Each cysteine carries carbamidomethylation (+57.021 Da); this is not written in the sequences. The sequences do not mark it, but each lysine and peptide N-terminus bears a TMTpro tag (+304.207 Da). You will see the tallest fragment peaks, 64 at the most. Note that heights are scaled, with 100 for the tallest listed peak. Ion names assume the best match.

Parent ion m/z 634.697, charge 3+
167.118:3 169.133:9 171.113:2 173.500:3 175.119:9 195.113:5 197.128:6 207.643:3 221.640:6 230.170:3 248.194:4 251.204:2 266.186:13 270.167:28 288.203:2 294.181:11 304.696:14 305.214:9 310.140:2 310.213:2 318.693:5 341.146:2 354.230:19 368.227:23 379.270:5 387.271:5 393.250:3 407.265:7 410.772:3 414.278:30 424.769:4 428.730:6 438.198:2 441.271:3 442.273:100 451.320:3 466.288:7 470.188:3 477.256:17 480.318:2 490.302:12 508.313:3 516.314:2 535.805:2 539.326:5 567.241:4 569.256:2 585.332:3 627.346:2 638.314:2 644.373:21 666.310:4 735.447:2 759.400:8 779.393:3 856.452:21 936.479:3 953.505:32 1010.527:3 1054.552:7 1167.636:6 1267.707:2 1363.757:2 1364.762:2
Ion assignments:
y1: 175.119
y2: 288.203
y3: 387.271
y4: 516.314
y5: 644.373
y6: 759.400
y7: 856.452
y7 2+: 428.730
y8: 953.505
y8 2+: 477.256
y9: 1054.552
y10: 1167.636
y12: 1363.757
b1: 442.273
b1 2+: 221.640
b2: 539.326
b2 2+: 270.167
b3 2+: 318.693
b4: 735.447
b4 2+: 368.227
b5 2+: 424.769
y5-NH3: 627.346
y8-NH3: 936.479
b6-H2O 2+: 466.288
a1: 414.278
internal-PP-CO: 167.118
internal-PV-CO: 169.133
internal-PP: 195.113
internal-PV: 197.128
internal-PPV: 294.181
internal-PPD: 310.140
internal-PVL: 310.213
internal-PDQ: 341.146
internal-PPVL: 407.265
internal-PPDQ: 438.198
internal-PDQE: 470.188
internal-PPVLT: 508.313
internal-PPDQE: 567.241
internal-PDQEV: 569.256
internal-PPDQEV: 666.310
intact tag: 305.214
y12 M+1: 1364.762
Top candidate: HPPVLTPPDQEVIR
Confidence: 99%
Also possible: none found
PTMs: only the fixed ones | Formula: C80[13C]7H141N21[15N]2O24 | Calculated mass: 1901.0695 Da | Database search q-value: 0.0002

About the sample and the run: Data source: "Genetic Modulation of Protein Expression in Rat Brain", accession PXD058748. Sample: Rattus norvegicus. The sample: material: whole brain. Digested with trypsin. Fragment spectra were generated by HCD and measured on Orbitrap Fusion.